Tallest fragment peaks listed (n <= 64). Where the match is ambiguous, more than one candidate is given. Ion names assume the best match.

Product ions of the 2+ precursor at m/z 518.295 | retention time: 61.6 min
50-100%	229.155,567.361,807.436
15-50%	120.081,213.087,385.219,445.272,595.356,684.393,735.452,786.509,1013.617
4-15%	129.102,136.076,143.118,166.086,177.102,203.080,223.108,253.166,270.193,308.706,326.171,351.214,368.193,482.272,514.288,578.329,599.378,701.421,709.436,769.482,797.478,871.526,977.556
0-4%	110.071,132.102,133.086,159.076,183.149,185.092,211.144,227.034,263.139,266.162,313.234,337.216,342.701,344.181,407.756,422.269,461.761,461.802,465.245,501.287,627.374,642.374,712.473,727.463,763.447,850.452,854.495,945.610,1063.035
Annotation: 132.10 is y1 +L, 229.16 is y2 +P, 344.18 is y3 +D, 270.19 is b2 +LR, 385.22 is b3 +D, 482.27 is b4 +P, 595.36 is b5 +L, 807.44 is b7 +PD, 211.14 is y2-H2O, 326.17 is y3-H2O, 253.17 is b2-NH3, 368.19 is b3-NH3, 465.25 is b4-NH3, 578.33 is b5-NH3, 567.36 is a5, 185.09 is internal DP-CO, 213.09 is internal DP
Best candidate: LRDPLPDPL (99%)
Molecular formula: C47H78N12O14
Calculated mass: 1034.5760 Da
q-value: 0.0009
Protein's organism: Homo sapiens
Measured neutral mass: 1034.575 Da

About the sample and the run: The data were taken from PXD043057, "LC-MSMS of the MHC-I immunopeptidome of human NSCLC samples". organism=Homo sapiens. Sample conditions: material: lung tumor tissue; clinical group: non-small cell lung carcinoma; extract: MHC class I immunoprecipitation (W6/32), eluted peptides. No protease digestion was performed before the peptides were measured. What were the spectra measured on? orbitrap.